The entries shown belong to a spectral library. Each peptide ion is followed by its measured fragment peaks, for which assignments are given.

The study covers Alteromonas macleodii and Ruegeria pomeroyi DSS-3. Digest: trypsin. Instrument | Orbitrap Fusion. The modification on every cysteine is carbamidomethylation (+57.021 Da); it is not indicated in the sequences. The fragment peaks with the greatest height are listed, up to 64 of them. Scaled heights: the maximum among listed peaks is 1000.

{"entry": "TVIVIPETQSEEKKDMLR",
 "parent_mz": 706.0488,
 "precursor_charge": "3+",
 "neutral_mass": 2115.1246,
 "peak_list": [[795.892,1000,"y13++"],[173.128,638,"a2"],[201.123,540,"b2"],[314.207,391,"b3"],[213.159,305,"VI internal"],[852.434,232,"y14++"],[185.165,208,"VI-CO internal"],[413.275,167,"b4"],[682.844,157,"y11++"],[1590.778,157,"y13"],[419.243,137,"y3"],[1135.577,115,"y9"],[227.102,105,"PE internal"],[787.385,104,"y13-NH3++"],[175.119,84,"y1"],[786.887,76,"y13-H2O++"],[1364.682,76,"y11"],[902.469,71,"y7-NH3"],[958.511,69,"y16++"],[747.366,60,"y12++"],[790.460,60,"y6"],[534.270,58,"y4"],[662.364,58,"y5"],[199.108,58,"PE-CO internal"],[530.931,58],[901.969,57,"y15++"],[328.150,57,"PET internal"],[919.501,54,"y7"],[1048.543,45,"y8"],[1263.633,43,"y10"],[269.185,41],[296.196,40,"b3-H2O"],[395.265,40,"b4-H2O"],[456.209,39,"PETQ internal"],[385.280,39,"a4"],[1172.537,33],[1493.722,32,"y12"],[778.381,26],[326.243,23,"IVI internal"],[891.463,22],[777.881,21],[843.928,21,"y14-NH3++"],[674.338,21,"y11-NH3++"],[230.113,20,"TQ internal"],[310.139,19,"PET-H2O internal"],[288.202,19,"y2"],[1416.661,18],[843.427,18,"y14-H2O++"],[738.360,17,"y12-H2O++"],[1246.624,17],[623.811,16,"y10-NH3++"],[929.418,16],[801.322,16],[1098.473,15],[673.838,15,"y11-H2O++"],[1057.512,15],[569.294,14],[438.197,14],[427.291,14],[820.435,14],[409.279,14],[508.349,14,"b5-H2O"],[312.227,13,"VIV internal"],[632.324,13,"y10++"]]}
Estimated probability: 99%

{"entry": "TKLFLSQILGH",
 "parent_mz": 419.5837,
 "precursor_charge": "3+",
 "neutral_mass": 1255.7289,
 "peak_list": [[156.077,1000,"y1"],[213.098,991,"y2"],[326.182,538,"y3"],[201.123,336,"LS internal"],[439.267,265,"y4"],[611.329,237],[490.302,233,"b4"],[233.165,210,"LF-CO internal"],[550.298,195,"y5-NH3"],[261.160,183,"LF internal"],[195.087,182,"y2-H2O"],[216.098,161,"SQ internal"],[417.250,158],[464.261,145],[230.150,125,"b2"],[325.223,123,"b3-H2O"],[175.119,110],[265.688,106],[603.387,86,"b5"],[167.093,84],[412.254,79,"QILG internal"],[329.182,78,"LSQ internal"],[665.411,69],[270.181,67],[393.222,67],[343.240,66],[601.309,65],[171.113,64,"LG internal"],[411.297,63],[389.254,63,"KLF internal"],[181.060,60],[654.355,58,"y6"],[374.242,55,"LFL internal"],[275.160,54],[229.117,54],[295.649,52],[197.128,50],[530.332,49],[282.145,47],[288.200,46],[231.657,46],[252.171,46],[196.145,44],[157.133,44],[549.310,44],[305.163,43],[191.118,43],[502.343,43],[185.128,41],[541.309,39],[377.216,39],[552.316,39],[198.087,37,"SQ-H2O internal"],[281.187,37],[178.061,36],[212.139,36,"b2-H2O"],[183.113,35,"LS-H2O internal"],[462.304,35,"a4"],[271.145,34],[395.230,34],[231.150,34],[199.180,34],[559.321,34],[504.286,33]]}
Estimated probability: 99%

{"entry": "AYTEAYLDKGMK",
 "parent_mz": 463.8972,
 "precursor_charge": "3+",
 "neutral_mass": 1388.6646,
 "peak_list": [[207.113,1000,"a2"],[375.188,808],[385.256,658],[175.119,625],[407.208,581],[440.236,520],[652.315,502],[157.133,500],[516.334,498],[203.102,459],[231.097,450],[716.357,414],[925.479,324,"y8"],[718.371,306],[740.370,302],[605.291,289],[601.331,271],[326.661,269],[578.296,261,"y5"],[691.379,249,"y6"],[749.369,241],[813.410,240],[213.087,234],[854.444,229,"y7"],[183.149,227],[186.087,222],[481.260,215],[629.375,202],[335.174,200,"y3"],[185.092,198],[235.105,190,"b2"],[200.139,171],[303.177,163],[302.134,158],[815.424,146],[185.128,146],[237.123,143],[776.354,138],[480.257,135],[701.437,132],[211.143,130],[429.159,125],[555.263,119],[220.622,119],[398.205,118],[225.098,117],[173.092,116],[497.245,116],[181.060,114],[739.371,114],[155.081,113],[742.464,113],[705.316,110],[158.093,107],[258.666,106],[722.364,105],[272.171,102],[197.128,100],[226.082,98],[615.392,97],[475.192,97],[201.087,95],[183.076,94],[344.122,93]]}
Estimated probability: 99%

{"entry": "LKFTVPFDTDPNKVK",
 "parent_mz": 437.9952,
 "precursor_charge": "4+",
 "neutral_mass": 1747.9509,
 "peak_list": [[585.372,1000,"y5"],[217.134,960],[445.277,608],[354.059,587],[293.189,581,"y5++"],[175.119,543],[576.232,506],[167.081,473],[598.781,457],[221.128,452],[176.107,437],[375.671,435],[405.213,414],[249.123,413],[360.154,409],[916.478,353,"y8"],[340.198,336],[245.128,336],[185.092,325],[390.210,320],[332.194,315],[615.383,312],[238.118,304],[212.103,287],[218.153,285],[323.171,284],[279.207,275],[281.190,271],[1063.546,270,"y9"],[490.306,261,"b4"],[315.167,259],[517.121,257],[563.261,254],[228.134,253],[488.325,244,"y4"],[580.799,237,"y10++"],[159.091,228],[263.104,220],[157.097,211],[258.681,206],[183.149,201],[158.092,199],[246.179,199,"y2"],[231.113,198],[356.054,196],[917.466,193],[201.123,190],[173.128,188],[326.064,183],[242.186,183,"b2"],[387.536,182,"y10+++"],[504.276,182],[560.317,175],[472.291,174,"b4-H2O"],[532.276,173,"y9++"],[339.676,169],[185.128,169],[487.262,168],[157.133,162],[170.060,158],[171.112,156],[421.256,155],[262.150,150],[226.118,148]]}
Estimated probability: 99%

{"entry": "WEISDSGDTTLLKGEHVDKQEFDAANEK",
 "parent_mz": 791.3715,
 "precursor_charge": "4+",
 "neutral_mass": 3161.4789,
 "peak_list": [[316.129,1000,"b2"],[1122.576,804],[159.091,791,"Imm-W"],[216.102,695],[912.435,568,"y25+++ iso1"],[170.060,550],[731.347,509],[299.102,449],[288.134,443,"a2"],[406.230,412],[950.127,407,"y26+++ iso1"],[923.428,399,"y8"],[979.478,324,"y17++"],[215.139,298],[1045.511,291],[532.275,287,"y5"],[271.107,267],[912.099,259,"y25+++"],[440.214,256],[1065.554,250],[187.071,241],[225.102,241],[883.416,233,"y24+++ iso1"],[327.130,221],[1236.661,214],[859.393,205,"y15++ iso1"],[922.936,201,"y16++"],[244.092,201],[345.140,199],[305.182,183],[1235.679,178],[390.200,177,"y3"],[844.745,171,"y23+++"],[254.150,164],[1294.599,164,"y11"],[1036.527,163],[1086.545,161,"y19++"],[204.134,160],[233.131,158],[505.308,157],[794.371,156,"y7"],[950.773,155],[175.119,155],[374.210,150],[1324.608,149],[203.066,146],[366.181,141],[1367.648,138,"y25++"],[159.076,137],[1137.576,137],[461.233,136,"y4"],[288.202,135],[253.097,135],[1179.554,132,"y10"],[949.792,130,"y26+++"],[951.529,129],[201.123,127],[858.892,127,"y15++"],[759.393,127],[412.217,126],[883.085,125,"y24+++"],[1223.103,125,"y22++"],[878.425,121],[430.226,120]]}
Estimated probability: 90%

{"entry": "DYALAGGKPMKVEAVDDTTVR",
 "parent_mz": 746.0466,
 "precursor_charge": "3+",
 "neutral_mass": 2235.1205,
 "peak_list": [[350.134,1000,"b3"],[279.097,980,"b2"],[251.102,970,"a2"],[887.961,441,"y17++ iso1"],[1005.484,356,"y9"],[1460.739,317,"y13"],[887.461,313,"y17++"],[876.440,280,"y8"],[476.282,263,"y4"],[851.940,261,"y16++"],[706.335,227,"y6"],[591.310,207,"y5"],[805.403,202,"y7"],[1104.553,194,"y10"],[1105.538,168],[175.119,164,"y1"],[944.001,162,"y18++"],[730.871,145,"y13++"],[186.123,132,"GK internal"],[357.195,130,"KPM internal"],[979.520,129,"y19++"],[157.133,121,"AL-CO internal"],[727.792,120],[272.160,115],[463.217,111,"b4"],[185.128,98,"AL internal"],[1232.641,97,"y11"],[314.182,87,"AGGK internal"],[243.145,83,"GGK internal"],[185.164,77],[898.482,77],[280.018,75],[616.830,72,"y11++"],[1106.511,70],[1147.587,70],[235.107,55,"YA internal"],[249.161,55],[534.259,54,"b5"],[1060.534,54],[670.368,54],[987.475,51],[591.975,50],[769.438,49],[308.012,49],[328.187,48],[204.135,47],[553.251,45],[599.330,45],[300.156,44,"VEA internal"],[1277.647,43],[229.100,43,"PM internal"],[969.516,42],[629.674,39,"y18+++"],[213.160,39],[656.343,38,"PMKVEA internal"],[421.172,38],[201.124,38,"TV internal"],[823.935,38],[542.282,37],[698.401,36],[201.105,34,"PM-CO internal"],[229.119,34,"VE internal"],[680.394,33],[1363.704,33]]}
Estimated probability: 99%